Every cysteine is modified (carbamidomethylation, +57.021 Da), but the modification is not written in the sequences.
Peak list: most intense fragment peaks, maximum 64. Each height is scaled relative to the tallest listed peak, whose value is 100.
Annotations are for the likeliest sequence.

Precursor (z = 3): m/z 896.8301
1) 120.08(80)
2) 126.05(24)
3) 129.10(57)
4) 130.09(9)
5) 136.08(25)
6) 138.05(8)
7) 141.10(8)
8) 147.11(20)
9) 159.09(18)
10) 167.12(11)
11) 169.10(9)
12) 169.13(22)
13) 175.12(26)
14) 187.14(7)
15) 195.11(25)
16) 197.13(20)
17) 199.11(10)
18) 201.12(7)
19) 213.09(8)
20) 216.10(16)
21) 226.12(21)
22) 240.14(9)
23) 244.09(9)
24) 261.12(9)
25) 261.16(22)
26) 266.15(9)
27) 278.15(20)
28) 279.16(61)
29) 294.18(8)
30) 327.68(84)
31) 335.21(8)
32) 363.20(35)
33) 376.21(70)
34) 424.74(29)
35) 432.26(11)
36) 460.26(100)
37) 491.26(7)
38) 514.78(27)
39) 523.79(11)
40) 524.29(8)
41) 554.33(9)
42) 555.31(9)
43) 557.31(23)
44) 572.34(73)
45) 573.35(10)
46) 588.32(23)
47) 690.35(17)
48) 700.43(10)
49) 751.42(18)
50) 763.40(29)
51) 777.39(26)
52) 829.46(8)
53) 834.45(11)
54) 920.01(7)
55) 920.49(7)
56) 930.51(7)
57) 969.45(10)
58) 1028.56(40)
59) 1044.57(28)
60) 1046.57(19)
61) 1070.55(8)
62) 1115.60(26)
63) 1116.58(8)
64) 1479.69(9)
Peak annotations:
- 147.11: y1 +K
- 261.16: y2 +N
- 572.34: y5 +PTL
- 700.43: y6 +K
- 829.46: y7 +E
- 930.51: y8 +T
- 1115.60: y10 +AN
- 920.01: y17 2+
- 197.13: b2 +PV
- 294.18: b3 +P
- 1044.57: b11
- 129.10: y1-H2O
- 130.09: y1-NH3
- 554.33: y5-H2O
- 555.31: y5-NH3
- 169.13: a2
- 266.15: internal PPA
- 363.20: internal PPPA
- 460.26: internal PPPPA
- 557.31: internal PPPPAP
- 120.08: immonium F
Candidate: PVPPPPAPPPPPTFALANTEKPTLNK - 90%
Modifications: none; Molecular formula: C127H198N30O34; Precursor error: -0.1 ppm; Bonds covered: 11 of 25; Taxon: Homo sapiens; Measured neutral mass: 2687.468 Da; Order not shown by the fragments: P1-V2, P4-P9, P12-L16, A17-N18, P22-L24

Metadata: The analysed material came from Homo sapiens. Experimental condition: strain: primary fibroblasts; material: cell pellet; genotype: wild type; time: 0 days of labeling; growth state: confluent quiescent. Proteins were cut into peptides with trypsin. Acquired with HCD fragmentation.